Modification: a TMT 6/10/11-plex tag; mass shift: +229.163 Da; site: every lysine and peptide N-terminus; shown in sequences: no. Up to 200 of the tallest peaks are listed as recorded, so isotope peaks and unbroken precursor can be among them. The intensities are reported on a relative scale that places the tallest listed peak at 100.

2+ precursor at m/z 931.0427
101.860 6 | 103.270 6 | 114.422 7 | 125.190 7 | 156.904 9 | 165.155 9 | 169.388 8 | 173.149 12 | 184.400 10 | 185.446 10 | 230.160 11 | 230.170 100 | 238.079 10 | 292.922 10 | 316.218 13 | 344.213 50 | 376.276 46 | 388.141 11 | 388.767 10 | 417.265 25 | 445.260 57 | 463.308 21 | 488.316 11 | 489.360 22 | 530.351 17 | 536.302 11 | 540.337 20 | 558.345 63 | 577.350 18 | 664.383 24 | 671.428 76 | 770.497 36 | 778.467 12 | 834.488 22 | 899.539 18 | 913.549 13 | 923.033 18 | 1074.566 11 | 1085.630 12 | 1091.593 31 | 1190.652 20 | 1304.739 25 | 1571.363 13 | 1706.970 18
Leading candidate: NTILVEQGLSNSK [very strong]
Molecular formula: C75[13C]8H143N19[15N]2O26; Calculated mass: 1860.0722 Da; Error: -0.7 ppm; Explained intensity: 70%; Backbone bonds with an ion: 11 of 12; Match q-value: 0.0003; Order not shown by the fragments: G8-L9
Peak labels:
* 230.17 = cleaved tag
* 316.22 = a1
* 344.21 = b1
* 376.28 = y1
* 417.27 = a2
* 445.26 = b2
* 463.31 = y2
* 530.35 = a3
* 540.34 = b3-H2O
* 558.35 = b3
* 577.35 = y3
* 664.38 = y4
* 671.43 = b4
* 770.50 = b5
* 834.49 = y6
* 899.54 = b6
* 1074.57 = y8-NH3
* 1091.59 = y8
* 1190.65 = y9

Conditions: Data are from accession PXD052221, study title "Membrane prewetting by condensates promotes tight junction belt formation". This one is from Canis lupus familiaris. Recorded for this sample: strain: MDCK-II. The digesting enzyme was trypsin. The mass spectrometer was Orbitrap Fusion Lumos.